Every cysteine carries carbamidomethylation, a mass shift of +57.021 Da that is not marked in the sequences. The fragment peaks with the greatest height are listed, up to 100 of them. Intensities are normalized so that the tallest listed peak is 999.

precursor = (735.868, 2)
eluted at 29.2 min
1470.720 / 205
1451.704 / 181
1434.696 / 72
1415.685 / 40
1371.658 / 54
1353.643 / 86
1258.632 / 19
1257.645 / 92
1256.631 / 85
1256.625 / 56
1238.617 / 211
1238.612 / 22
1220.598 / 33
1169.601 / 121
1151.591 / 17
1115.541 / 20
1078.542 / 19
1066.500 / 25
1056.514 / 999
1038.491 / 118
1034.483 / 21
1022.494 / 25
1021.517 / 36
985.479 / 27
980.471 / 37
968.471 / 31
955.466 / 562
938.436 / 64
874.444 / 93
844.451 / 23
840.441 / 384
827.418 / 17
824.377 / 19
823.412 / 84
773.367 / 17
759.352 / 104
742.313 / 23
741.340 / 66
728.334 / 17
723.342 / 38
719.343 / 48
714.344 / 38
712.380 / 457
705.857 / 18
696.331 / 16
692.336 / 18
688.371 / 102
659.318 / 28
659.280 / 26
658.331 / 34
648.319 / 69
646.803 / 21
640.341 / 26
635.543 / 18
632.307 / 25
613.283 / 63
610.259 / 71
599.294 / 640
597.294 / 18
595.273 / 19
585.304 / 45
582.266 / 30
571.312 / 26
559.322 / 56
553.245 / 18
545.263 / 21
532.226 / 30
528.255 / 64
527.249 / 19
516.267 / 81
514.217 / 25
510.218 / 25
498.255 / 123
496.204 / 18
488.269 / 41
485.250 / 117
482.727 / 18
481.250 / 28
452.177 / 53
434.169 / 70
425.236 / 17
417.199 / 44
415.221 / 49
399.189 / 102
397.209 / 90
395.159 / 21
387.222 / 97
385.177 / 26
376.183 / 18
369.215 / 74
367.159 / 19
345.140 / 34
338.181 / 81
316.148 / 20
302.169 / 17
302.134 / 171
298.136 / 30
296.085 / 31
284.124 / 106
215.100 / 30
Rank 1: VDSLTDQINFYR [0.99]
Bond coverage: 10 of 11; Observed mass: 1469.721 Da; Order taken from the database: Y11-R12
Identified fragments: 1056.514 -> y8; 599.294 -> y4; 955.466 -> y7; 712.380 -> y5; 840.441 -> y6; 1238.617 -> y10-H2O; 1470.720 -> parent; 302.134 -> b3; 498.255 -> b5-H2O; 1169.601 -> y9; 1038.491 -> y8-H2O; 485.250 -> y3; 284.124 -> b3-H2O; 759.352 -> b7; 387.222 -> a4; 397.209 -> b4-H2O; 1353.643 -> y11-H2O; 823.412 -> y6-NH3; 338.181 -> y2; 516.267 -> b5; 741.340 -> b7-H2O; 938.436 -> y7-NH3; 613.283 -> b6-H2O; 1256.625 -> y10; 1371.658 -> y11; 415.221 -> b4; 585.304 -> y9^2; 417.199 -> int. DSLT; 345.140 -> int. TDQ; 968.471 -> b9-H2O; 582.266 -> y4-NH3; 215.100 -> b2; 742.313 -> b7-NH3; 316.148 -> int. DSL; 1115.541 -> b10-H2O; 1151.591 -> y9-H2O; 302.169 -> int. SLT

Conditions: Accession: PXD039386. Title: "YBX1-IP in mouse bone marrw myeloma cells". Origin (species): Mus musculus. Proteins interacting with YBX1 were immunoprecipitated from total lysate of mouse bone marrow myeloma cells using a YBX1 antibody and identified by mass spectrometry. Recorded for this sample: material: bone marrow myeloma cells; treatment: immunoprecipitation with anti-YBX1 antibody; extract: YBX1 immunoprecipitate, in-gel trypsin digest. Peptides were produced with trypsin as the protease. Recorded with CID fragmentation (instrument: Q Exactive HF).